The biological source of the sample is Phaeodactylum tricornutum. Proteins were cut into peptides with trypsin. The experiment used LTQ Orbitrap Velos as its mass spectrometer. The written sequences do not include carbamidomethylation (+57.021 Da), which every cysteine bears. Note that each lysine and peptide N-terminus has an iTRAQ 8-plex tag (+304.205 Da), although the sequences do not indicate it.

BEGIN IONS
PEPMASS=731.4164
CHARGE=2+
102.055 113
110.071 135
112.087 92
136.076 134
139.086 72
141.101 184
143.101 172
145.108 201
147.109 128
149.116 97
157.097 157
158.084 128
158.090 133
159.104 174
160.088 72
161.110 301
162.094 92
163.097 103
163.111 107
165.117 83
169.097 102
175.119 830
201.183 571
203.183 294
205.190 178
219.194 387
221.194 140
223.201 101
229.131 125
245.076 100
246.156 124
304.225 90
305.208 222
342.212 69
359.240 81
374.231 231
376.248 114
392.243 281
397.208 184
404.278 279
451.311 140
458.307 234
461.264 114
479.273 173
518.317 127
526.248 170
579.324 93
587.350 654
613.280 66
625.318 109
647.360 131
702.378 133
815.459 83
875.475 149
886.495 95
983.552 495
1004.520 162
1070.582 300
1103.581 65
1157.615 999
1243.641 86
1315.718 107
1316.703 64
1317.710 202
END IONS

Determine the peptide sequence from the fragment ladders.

Precursor m/z = 731.4164, charge = 2+, neutral mass = 1460.818 Da.

y series, reading in from the C-terminus, initial value water plus a proton (19.018):
y1 175.119: +156.101 = R
y2 246.156: +71.037 = A
y3 359.240: +113.084 = L/I
y4 458.307: +99.067 = V
y5 587.350: +129.043 = E
y6 702.378: +115.028 = D
y7 815.459: +113.081 = L/I
y8 886.495: +71.036 = A
y9 983.552: +97.057 = P
y10 1070.582: +87.030 = S
Delta (MH+ - last y): 391.24 = S with the terminal +304.21

b series (read from the N-terminus; start 1.007, a proton):
b1 392.243: +391.236 = S with the terminal +304.21
b2 479.273: +87.030 = S
b4 647.360: +168.087 = a gap that may be A + P (this step gives no order)
b6 875.475: +228.115 = a gap that may be D + L/I, or E + V (this step gives no order)
b7 1004.520: +129.045 = E
b8 1103.581: +99.061 = V
Difference between MH+ less water and the last b ion: 340.23 = a stretch that the mass alone does not identify

Result: SSPALDEVIAR, 1460.814 Da (calculated). The masses do not tell L from I, so that choice is not read from the ladders.

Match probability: 0.99
Labelled peaks: 175.119 (y1 +R) | 246.156 (y2 +A) | 359.240 (y3 +I) | 458.307 (y4 +V) | 587.350 (y5 +E) | 702.378 (y6 +D) | 815.459 (y7 +L) | 886.495 (y8 +A) | 983.552 (y9 +P) | 1070.582 (y10 +S) | 392.243 (b1 +S) | 479.273 (b2 +S) | 647.360 (b4 +PA) | 875.475 (b6 +LD) | 1004.520 (b7 +E) | 1103.581 (b8 +V) | 158.090 (y1-NH3) | 229.131 (y2-NH3) | 342.212 (y3-NH3) | 461.264 (b2-H2O) | 397.208 (int PALD) | 526.248 (int PALDE) | 625.318 (int PALDEV) | 102.055 (imm(E)) | 112.087 (imm(R-NH3))